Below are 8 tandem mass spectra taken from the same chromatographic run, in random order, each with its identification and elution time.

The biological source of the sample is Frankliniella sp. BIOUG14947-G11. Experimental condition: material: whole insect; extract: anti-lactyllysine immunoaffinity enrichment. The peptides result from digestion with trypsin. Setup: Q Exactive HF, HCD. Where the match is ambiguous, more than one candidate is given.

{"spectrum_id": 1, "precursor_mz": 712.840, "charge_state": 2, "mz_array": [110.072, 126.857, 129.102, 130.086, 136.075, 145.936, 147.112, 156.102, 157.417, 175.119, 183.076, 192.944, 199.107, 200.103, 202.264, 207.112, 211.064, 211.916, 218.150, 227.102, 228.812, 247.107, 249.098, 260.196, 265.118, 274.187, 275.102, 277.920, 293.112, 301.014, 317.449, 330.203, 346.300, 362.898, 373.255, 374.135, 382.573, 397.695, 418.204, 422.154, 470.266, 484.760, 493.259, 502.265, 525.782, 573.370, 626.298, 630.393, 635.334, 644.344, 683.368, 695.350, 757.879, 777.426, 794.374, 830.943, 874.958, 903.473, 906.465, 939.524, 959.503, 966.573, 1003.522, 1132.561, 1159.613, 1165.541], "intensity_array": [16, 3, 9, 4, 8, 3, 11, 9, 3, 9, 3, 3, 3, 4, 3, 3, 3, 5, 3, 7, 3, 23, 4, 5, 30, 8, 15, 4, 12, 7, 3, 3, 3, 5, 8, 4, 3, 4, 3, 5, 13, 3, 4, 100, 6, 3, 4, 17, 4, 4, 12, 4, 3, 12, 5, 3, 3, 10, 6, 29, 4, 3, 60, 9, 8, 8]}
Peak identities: y1 at 175.119, y2 at 274.187, y3 at 373.255, y4 at 573.370, y5 at 630.393, y6 at 777.426, y7 at 906.465, y8 at 1003.522, y8^2 at 502.265, y9 at 1132.561, b2 at 293.112, b3 at 422.154, y8-64 at 939.524, y8-64^2 at 470.266, y8-18^2 at 493.259, b2-18 at 275.102, a2 at 265.118, EP-28 internal at 199.107, EP internal at 227.102, PEM(+15.99) internal at 374.135, Y immonium at 136.075
Proposed peptides:
#1 EYEPEM(+15.99)GK(+72.02)VVR | probable
RT: 30.0 min

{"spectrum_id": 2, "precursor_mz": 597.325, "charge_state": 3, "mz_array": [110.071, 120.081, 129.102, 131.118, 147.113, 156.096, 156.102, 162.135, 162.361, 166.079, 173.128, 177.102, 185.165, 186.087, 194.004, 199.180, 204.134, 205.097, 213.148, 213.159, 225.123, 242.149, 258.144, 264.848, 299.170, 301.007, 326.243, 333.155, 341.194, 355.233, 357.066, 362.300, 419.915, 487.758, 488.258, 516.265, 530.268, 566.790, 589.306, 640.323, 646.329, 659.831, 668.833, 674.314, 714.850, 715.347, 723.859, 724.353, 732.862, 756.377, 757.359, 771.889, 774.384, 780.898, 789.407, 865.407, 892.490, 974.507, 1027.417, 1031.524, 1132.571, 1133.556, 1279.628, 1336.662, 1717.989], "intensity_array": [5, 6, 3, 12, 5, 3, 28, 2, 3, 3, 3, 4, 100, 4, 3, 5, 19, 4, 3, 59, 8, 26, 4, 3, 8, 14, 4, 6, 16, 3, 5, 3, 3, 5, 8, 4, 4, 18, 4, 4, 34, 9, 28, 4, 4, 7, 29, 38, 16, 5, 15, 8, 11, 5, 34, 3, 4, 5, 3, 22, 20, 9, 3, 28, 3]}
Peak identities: y1 at 147.113, y2 at 204.134, y3 at 341.194, y4 at 488.258, y5 at 589.306, y6 at 646.329, y7 at 774.384, y8 at 974.507, y8^2 at 487.758, y9 at 1031.524, y9^2 at 516.265, y10 at 1132.571, y10^2 at 566.790, y11 at 1279.628, y11^2 at 640.323, y12 at 1336.662, y12^2 at 668.833, y13^2 at 732.862, y14^2 at 789.407, b2 at 213.159, b3 at 326.243, y1-18 at 129.102, y7-18 at 756.377, y7-17 at 757.359, y12-18^2 at 659.831, y13-18^2 at 723.859, y13-17^2 at 724.353, y14-17^2 at 780.898, a2 at 185.165, GF-28 internal at 177.102, QG internal at 186.087, GF internal at 205.097, IQ internal at 242.149, GK(+72.02) internal at 258.144, IQG internal at 299.170, QGF internal at 333.155, IIQ internal at 355.233, H immonium at 110.071, F immonium at 120.081
Proposed peptides:
#1 VIIQGFTGK(+72.02)QGTFHGK | probable
RT: 39.7 min

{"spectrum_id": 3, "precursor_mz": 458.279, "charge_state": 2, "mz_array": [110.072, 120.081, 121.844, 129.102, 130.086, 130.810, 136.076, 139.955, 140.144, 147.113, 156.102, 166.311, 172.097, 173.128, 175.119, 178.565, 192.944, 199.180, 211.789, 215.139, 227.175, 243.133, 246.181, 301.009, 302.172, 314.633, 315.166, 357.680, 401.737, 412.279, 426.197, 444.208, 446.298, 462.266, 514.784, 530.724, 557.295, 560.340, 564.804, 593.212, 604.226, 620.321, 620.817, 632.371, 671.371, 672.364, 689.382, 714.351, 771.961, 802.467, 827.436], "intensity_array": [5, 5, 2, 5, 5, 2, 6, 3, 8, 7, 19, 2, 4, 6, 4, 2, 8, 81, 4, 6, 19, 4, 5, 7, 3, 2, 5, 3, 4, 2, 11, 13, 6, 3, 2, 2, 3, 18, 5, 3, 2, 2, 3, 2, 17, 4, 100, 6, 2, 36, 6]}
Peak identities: y1 at 147.113, y2 at 246.181, y3 at 446.298, y4 at 560.340, y5 at 689.382, y6 at 802.467, y6^2 at 401.737, b2 at 227.175, y1-18 at 129.102, y1-17 at 130.086, y5-18 at 671.371, a2 at 199.180, LE-28 internal at 215.139, LE internal at 243.133, NK(+72.02) internal at 315.166, ENK(+72.02)-18 internal at 426.197, ENK(+72.02) internal at 444.208, LENK(+72.02) internal at 557.295
Proposed peptides:
#1 LLENK(+72.02)VK | probable
RT: 27.5 min

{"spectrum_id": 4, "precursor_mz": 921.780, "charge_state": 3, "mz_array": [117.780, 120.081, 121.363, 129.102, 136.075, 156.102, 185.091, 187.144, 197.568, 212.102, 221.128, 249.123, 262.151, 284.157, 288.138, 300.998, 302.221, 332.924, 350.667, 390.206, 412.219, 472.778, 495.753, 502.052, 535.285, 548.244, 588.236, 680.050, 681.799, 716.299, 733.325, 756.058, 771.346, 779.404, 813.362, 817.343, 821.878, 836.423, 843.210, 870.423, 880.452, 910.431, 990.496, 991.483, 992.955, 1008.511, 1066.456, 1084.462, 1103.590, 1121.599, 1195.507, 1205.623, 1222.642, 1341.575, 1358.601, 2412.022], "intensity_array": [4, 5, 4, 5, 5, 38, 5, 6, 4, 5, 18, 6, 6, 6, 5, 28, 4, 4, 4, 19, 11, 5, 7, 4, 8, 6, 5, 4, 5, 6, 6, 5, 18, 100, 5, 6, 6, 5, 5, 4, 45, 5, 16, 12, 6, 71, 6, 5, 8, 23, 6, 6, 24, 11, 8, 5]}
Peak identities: y2 at 262.151, y5 at 535.285, y7 at 779.404, y7^2 at 390.206, y8 at 880.452, y9 at 1008.511, y10 at 1121.599, y11 at 1222.642, b2 at 249.123, b5 at 548.244, b7 at 733.325, b10 at 1084.462, b12 at 1341.575, b13^2 at 771.346, b14^2 at 821.878, y9-18 at 990.496, y9-17 at 991.483, y9-18^2 at 495.753, y10-18 at 1103.590, y11-17 at 1205.623, b6-17 at 588.236, b7-17 at 716.299, b8-17 at 817.343, b10-18 at 1066.456, b11-18 at 1195.507, b14-17^2 at 813.362, a2 at 221.128, F immonium at 120.081, Y immonium at 136.075
Proposed peptides:
#1 TFGNQGQTSYEQK(+72.02)TIQTPFSSVSR | probable
RT: 53.6 min

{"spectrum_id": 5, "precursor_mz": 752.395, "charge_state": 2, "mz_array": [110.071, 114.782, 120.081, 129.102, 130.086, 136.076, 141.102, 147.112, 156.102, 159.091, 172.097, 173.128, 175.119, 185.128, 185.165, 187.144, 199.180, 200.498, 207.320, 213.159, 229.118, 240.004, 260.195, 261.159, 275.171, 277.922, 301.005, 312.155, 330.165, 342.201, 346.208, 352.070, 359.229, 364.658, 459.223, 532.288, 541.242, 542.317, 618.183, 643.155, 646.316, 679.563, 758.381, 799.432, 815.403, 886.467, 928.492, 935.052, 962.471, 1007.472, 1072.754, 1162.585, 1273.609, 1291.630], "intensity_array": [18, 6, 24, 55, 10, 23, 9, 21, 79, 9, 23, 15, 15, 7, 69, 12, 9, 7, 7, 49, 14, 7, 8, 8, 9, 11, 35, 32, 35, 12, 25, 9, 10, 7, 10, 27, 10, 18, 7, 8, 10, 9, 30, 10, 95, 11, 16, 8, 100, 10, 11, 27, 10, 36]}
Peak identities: y1 at 147.112, y2 at 275.171, y3 at 346.208, y4 at 532.288, y6 at 758.381, y7 at 815.403, y8 at 962.471, y9 at 1162.585, y10 at 1291.630, y10^2 at 646.316, b2 at 213.159, b3 at 342.201, b4 at 542.317, y1-18 at 129.102, y1-17 at 130.086, y10-18 at 1273.609, a2 at 185.165, VE internal at 229.118, EK(+72.02)-18 internal at 312.155, EK(+72.02) internal at 330.165, F immonium at 120.081, W immonium at 159.091
Proposed peptides:
#1 LVEK(+72.02)FGPEWAQK | probable
RT: 50.6 min

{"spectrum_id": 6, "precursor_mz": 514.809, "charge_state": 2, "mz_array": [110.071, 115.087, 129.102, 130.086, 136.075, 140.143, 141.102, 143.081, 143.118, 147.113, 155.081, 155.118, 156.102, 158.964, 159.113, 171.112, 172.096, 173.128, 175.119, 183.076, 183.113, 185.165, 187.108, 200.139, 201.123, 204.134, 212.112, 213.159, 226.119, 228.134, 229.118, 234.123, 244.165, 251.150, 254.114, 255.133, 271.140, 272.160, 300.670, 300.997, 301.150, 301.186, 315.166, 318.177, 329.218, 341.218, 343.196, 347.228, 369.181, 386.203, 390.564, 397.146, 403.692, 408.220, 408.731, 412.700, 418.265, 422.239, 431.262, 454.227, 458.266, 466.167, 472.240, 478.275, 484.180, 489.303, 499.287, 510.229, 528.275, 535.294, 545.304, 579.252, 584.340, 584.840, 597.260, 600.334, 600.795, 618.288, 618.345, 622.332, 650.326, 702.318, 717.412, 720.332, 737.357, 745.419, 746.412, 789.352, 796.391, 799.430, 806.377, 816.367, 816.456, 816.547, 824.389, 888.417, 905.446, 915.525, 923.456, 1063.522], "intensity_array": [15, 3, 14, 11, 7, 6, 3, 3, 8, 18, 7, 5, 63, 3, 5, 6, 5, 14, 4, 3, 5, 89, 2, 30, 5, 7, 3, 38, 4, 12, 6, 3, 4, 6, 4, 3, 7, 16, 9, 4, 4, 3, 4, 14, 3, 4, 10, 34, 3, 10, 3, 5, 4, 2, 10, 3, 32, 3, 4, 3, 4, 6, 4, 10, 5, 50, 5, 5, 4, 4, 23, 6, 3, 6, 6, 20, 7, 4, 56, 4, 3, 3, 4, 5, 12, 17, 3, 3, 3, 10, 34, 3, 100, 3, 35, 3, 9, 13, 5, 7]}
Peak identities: y1 at 147.113, y2 at 204.134, y3 at 318.177, y4 at 431.262, y5 at 545.304, y6 at 745.419, y7 at 816.456, y7^2 at 408.731, y8 at 915.525, y8^2 at 458.266, b2 at 213.159, y1-18 at 129.102, y1-17 at 130.086, y2-17 at 187.108, y3-17 at 301.150, y5-17 at 528.275, y7-17 at 799.430, a2 at 185.165, AK(+72.02)N internal at 386.203, AK(+72.02)NI internal at 499.287
Proposed peptides:
#1 LVAK(+72.02)NINGK | probable
RT: 24.2 min

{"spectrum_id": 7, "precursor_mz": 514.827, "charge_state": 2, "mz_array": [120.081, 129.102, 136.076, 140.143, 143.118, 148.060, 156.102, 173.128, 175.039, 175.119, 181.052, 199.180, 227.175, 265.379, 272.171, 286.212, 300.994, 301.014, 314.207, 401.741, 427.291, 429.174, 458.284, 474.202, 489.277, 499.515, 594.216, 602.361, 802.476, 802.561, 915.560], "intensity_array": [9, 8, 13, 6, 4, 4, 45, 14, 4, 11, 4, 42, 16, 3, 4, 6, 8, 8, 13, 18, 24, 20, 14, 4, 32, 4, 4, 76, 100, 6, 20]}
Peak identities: y1 at 175.119, y4 at 489.277, y5 at 602.361, y6 at 802.476, y6^2 at 401.741, y7 at 915.560, y7^2 at 458.284, b2 at 227.175, b3 at 427.291, b5^2 at 314.207, a2 at 199.180
Proposed peptides:
#1 ILK(+72.02)LSQVR | probable
RT: 38.2 min

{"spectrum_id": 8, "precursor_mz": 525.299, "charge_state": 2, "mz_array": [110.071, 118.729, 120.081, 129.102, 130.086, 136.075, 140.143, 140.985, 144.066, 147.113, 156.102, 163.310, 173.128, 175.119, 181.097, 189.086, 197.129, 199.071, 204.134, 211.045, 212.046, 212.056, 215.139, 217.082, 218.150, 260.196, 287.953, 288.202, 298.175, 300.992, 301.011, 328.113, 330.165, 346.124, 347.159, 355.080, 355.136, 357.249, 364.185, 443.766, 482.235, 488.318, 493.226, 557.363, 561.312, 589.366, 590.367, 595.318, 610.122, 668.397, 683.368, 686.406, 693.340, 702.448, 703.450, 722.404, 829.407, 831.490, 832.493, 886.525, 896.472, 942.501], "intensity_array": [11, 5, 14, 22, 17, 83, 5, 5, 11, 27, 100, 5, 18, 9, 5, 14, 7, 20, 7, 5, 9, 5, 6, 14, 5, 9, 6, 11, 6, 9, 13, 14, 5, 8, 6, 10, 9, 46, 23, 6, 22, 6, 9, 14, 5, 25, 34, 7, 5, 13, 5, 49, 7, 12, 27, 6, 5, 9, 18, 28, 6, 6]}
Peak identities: y1 at 147.113, y2 at 260.196, y3 at 357.249, y5 at 557.363, y6 at 686.406, y7 at 886.525, y7^2 at 443.766, b2 at 364.185, b3 at 493.226, b5 at 693.340, y1-18 at 129.102, y1-17 at 130.086, y6-18 at 668.397, b2-17 at 347.159, SLP internal at 298.175, ESL internal at 330.165, Y immonium at 136.075
Proposed peptides:
#1 YK(+72.02)ESLPLK | probable
RT: 36.2 min